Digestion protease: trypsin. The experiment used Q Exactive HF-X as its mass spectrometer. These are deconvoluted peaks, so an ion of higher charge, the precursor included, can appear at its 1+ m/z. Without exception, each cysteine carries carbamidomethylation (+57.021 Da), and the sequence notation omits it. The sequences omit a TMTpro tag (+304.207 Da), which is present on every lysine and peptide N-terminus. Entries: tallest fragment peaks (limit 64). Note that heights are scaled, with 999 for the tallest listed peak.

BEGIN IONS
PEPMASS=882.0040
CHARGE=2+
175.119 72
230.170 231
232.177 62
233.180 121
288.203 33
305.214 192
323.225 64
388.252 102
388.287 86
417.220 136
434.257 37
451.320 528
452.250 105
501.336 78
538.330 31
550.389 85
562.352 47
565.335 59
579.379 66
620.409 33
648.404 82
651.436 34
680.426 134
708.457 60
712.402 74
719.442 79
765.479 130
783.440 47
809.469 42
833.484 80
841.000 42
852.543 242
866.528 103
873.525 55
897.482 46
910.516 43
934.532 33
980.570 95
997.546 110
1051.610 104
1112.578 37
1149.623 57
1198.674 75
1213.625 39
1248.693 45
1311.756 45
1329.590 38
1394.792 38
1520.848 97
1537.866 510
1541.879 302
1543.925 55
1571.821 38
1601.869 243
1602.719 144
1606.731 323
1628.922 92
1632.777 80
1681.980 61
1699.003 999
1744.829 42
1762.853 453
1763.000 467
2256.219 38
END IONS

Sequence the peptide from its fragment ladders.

With a charge of 2+, the precursor at m/z 882.0040 amounts to 1761.993 Da as a neutral molecule.

y series, C-terminal residue first, counted from water plus a proton (19.018):
y1 451.320: +432.302 = K(+304.21)
y2 550.389: +99.069 = V
y3 651.436: +101.047 = T
y4 708.457: +57.021 = G
y5 765.479: +57.022 = G
y6 866.528: +101.049 = T
y7 980.570: +114.042 = N
y8 1051.610: +71.040 = A
y9 1198.674: +147.064 = F
y10 1311.756: +113.082 = L/I
Final y -> MH+: 451.24 = M(+15.99) with the terminal +304.21

From a start of one proton (1.007), the b ions read from the N-terminal end:
b1 452.250: +451.243 = M(+15.99) with the terminal +304.21
b2 565.335: +113.085 = L/I
b3 712.402: +147.067 = F
b4 783.440: +71.038 = A
b5 897.482: +114.042 = N
b ion 1112.578: +215.096 = possibly N + T, or Q + S
b ion 1213.625: +101.047 = T
Last b -> MH+ - H2O (whole peptide): 531.37 = possibly K(+304.21) + V

Answer: the peptide is M[Oxidation]LFANTGGTVK, with calculated mass 1761.994 Da. The ladders do not distinguish L from I.

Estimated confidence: 0.99
Ions assigned:
305.214	cleaved tag
451.320	y1
452.250	b1
501.336	b2-64
550.389	y2
565.335	b2
648.404	b3-64
651.436	y3
708.457	y4
712.402	b3
719.442	b4-64
765.479	y5
783.440	b4
833.484	b5-64
866.528	y6
897.482	b5
934.532	b6-64
980.570	y7
1051.610	y8
1112.578	b8
1149.623	b9-64
1198.674	y9
1213.625	b9
1248.693	b10-64
1311.756	y10
1763.000	precursor